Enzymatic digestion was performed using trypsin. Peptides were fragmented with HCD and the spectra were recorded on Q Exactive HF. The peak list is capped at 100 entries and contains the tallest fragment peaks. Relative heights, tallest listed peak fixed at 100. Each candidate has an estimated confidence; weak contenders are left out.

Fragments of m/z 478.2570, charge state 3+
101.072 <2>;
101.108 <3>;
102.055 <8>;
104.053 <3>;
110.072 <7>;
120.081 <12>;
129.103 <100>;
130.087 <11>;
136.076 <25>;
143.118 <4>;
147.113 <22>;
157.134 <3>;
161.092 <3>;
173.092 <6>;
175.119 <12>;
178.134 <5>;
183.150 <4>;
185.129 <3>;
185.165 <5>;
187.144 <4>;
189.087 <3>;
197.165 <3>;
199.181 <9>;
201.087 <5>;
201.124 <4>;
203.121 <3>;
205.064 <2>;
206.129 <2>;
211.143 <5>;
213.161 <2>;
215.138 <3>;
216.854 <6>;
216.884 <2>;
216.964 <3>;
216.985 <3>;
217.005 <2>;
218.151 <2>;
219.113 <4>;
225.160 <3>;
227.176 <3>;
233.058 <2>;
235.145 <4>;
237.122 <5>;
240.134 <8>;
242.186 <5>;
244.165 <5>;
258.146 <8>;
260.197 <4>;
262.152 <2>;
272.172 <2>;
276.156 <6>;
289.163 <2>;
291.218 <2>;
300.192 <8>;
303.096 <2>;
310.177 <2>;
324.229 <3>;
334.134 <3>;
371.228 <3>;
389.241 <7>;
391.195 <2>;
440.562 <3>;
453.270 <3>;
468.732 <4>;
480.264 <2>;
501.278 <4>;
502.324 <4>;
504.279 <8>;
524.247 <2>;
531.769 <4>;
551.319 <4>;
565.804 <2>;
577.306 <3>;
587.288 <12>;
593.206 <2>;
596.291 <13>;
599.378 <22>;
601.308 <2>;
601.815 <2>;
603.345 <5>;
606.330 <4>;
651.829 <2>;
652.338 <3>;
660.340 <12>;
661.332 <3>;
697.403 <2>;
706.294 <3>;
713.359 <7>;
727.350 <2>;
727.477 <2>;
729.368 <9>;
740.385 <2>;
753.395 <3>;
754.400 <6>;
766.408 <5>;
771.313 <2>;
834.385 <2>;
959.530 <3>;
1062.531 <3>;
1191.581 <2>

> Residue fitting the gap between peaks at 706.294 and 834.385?
With a residue mass of 128.095, lysine (K) matches the gap of 128.091.

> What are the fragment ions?
129.103 y1-18; 599.378 y5; 147.113 y1; 596.291 y10(2+); 587.288 y10-18(2+); 660.340 y11(2+); 130.087 y1-17; 258.146 y2-18; 300.192 y5(2+); 102.055 Imm-E; 389.241 y3; 276.156 y2; 242.186 b2; 531.769 y9(2+); 502.324 y4; 1062.531 y9; 453.270 int PLLE; 324.229 int PLL; 440.562 y11(3+); 706.294 b6; 101.108 Imm-K; 371.228 b3; 225.160 b2-17; 959.530 y8; 727.477 y6; 834.385 b7; 1191.581 y10; 651.829 y11-17(2+); 480.264 y8(2+)

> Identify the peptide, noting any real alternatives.
LKECCEKPLLEK
Conf.: almost certain, 99%